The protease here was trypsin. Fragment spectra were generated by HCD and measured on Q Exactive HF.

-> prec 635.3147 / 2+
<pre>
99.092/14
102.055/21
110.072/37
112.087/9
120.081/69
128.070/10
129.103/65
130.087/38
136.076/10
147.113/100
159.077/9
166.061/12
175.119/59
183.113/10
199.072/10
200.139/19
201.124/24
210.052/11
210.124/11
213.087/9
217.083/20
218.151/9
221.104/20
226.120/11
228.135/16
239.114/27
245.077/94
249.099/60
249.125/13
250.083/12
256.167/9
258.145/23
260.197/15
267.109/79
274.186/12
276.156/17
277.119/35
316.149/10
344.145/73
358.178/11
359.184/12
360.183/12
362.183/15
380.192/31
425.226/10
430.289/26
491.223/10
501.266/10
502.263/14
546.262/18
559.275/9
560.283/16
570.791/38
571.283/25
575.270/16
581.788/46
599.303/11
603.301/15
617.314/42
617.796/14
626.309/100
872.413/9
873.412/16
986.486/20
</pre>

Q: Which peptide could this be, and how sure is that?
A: EHLEESDRVR [99%]

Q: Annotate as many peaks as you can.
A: 175.119 -> y1 +R | 274.186 -> y2 +V | 430.289 -> y3 +R | 502.263 -> y8²⁺ | 570.791 -> y9²⁺ +H | 267.109 -> b2 +EH | 380.192 -> b3 +L | 872.413 -> y7-H2O | 873.412 -> y7-NH3 | 986.486 -> y8-NH3 | 249.099 -> b2-H2O | 362.183 -> b3-H2O | 491.223 -> b4-H2O | 102.055 -> a1 | 239.114 -> a2 | 626.309 -> parent-H2O²⁺ | 110.072 -> H immonium | 112.087 -> R-NH3 immonium

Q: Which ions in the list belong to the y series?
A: y1, y2, y3, y8 and y9.

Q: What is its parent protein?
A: Myosin-11 (nmy-1, Q20641, Caenorhabditis elegans), residues 1494 to 1503.

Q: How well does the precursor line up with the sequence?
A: Taking 635.3127 as the calculated m/z, the error equals +3.1 ppm.